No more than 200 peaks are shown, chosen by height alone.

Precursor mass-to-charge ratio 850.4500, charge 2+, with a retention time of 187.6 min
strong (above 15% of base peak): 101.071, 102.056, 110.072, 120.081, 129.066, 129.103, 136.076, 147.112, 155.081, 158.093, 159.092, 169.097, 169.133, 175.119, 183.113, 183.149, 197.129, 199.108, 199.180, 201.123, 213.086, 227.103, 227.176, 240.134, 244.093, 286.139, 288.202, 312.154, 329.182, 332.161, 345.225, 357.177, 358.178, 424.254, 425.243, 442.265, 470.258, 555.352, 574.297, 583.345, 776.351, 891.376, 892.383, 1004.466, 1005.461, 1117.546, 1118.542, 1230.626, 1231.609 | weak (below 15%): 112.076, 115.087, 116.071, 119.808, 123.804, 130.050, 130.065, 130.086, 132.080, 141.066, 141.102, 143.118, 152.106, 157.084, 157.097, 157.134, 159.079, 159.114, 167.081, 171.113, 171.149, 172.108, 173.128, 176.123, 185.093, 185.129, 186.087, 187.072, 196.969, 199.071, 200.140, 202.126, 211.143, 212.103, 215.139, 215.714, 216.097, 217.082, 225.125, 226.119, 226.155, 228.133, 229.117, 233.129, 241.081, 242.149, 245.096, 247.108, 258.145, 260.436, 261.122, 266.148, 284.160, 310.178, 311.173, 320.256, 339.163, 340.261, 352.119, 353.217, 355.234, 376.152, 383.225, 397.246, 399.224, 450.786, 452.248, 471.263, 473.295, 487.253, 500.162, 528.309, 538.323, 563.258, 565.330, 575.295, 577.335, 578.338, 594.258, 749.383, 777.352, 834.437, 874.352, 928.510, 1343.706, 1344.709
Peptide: AGDIILLLDSDNDGIR [0.99]
Modifications: none
Explained intensity: 56%
Bond coverage: 12 of 15
Protein's organism: Homo sapiens
Observed mass: 1698.885 Da
Order not shown by the fragments: A1-G2, S10-D11, N12-D13
Annotated peaks:
* 345.225 = y3
* 244.093 = b3
* 1004.466 = y9
* 357.177 = b4
* 329.182 = a4
* 776.351 = y7
* 891.376 = y8
* 1117.546 = y10
* 175.119 = y1
* 1230.626 = y11
* 227.176 = int II
* 201.123 = int DI-CO
* 470.258 = b5
* 583.345 = b6
* 1118.542 = y10 isotope
* 199.180 = int II-CO
* 574.297 = y5
* 442.265 = a5
* 1005.461 = y9 isotope
* 101.071 = a2
* 286.139 = int GDI
* 892.383 = y8 isotope
* 288.202 = y2
* 129.066 = b2
* 555.352 = a6
* 158.093 = y1-NH3
* 358.178 = b4 isotope
* 340.261 = int IIL
* 143.118 = int GI-CO
* 777.352 = y7 isotope
* 874.352 = y8-NH3
* 229.117 = int DI
* 399.224 = int GDII
* 1343.706 = y12
* 171.113 = int GI
* 245.096 = b3 isotope
* 471.263 = b5 isotope
* 452.248 = b5-H2O
* 216.097 = a3
* 1344.709 = y12 isotope
* 339.163 = b4-H2O
* 565.330 = b6-H2O
* 176.123 = y1 isotope
* 202.126 = int DI-CO isotope

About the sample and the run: The sample was prepared from Homo sapiens. Sample details: material: peripheral blood mononuclear cells; treatment: inflammatory stimulation plus dexamethasone; extract: nuclear proteins; method: Q Exactive LC-MS/MS. Peptide fragmentation: HCD.